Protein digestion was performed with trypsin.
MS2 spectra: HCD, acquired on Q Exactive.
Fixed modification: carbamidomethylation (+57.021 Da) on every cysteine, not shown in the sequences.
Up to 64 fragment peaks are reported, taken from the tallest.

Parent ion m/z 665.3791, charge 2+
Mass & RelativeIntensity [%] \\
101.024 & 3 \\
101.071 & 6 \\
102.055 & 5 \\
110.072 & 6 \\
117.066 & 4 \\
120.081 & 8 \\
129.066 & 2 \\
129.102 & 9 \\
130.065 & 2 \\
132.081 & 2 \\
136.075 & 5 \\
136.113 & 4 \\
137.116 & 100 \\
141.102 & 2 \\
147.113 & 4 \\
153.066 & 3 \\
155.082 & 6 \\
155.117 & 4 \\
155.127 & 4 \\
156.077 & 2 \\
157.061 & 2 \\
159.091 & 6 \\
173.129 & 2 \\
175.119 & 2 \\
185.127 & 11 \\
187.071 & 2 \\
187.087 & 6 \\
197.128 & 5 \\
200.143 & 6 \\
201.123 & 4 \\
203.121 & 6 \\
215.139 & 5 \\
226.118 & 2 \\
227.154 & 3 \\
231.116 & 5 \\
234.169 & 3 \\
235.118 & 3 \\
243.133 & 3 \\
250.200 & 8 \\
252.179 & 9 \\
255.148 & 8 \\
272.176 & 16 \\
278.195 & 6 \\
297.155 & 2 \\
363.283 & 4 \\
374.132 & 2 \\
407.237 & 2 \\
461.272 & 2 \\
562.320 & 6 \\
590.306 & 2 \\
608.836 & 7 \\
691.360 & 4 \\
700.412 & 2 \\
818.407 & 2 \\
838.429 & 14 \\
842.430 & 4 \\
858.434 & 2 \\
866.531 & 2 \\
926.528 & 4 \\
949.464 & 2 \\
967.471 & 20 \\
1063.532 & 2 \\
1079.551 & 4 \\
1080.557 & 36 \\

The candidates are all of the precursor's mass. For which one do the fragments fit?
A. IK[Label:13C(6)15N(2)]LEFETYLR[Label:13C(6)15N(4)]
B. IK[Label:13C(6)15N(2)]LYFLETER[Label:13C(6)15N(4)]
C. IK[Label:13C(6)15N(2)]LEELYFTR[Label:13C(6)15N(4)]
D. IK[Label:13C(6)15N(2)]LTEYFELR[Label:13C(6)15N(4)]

Choice A (IK[Label:13C(6)15N(2)]LEFETYLR[Label:13C(6)15N(4)]).

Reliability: firm, 99%
Fragment matches: 102.055: E immonium; 120.081: F immonium; 136.075: Y immonium; 185.127: y1+; 250.200: b2+; 363.283: b3+; 461.272: y3+; 562.320: y4+; 608.836: y9++; 691.360: y5+; 838.429: y6+; 949.464: y7-H2O+; 967.471: y7+; 1063.532: y8-NH3+; 1080.557: y8+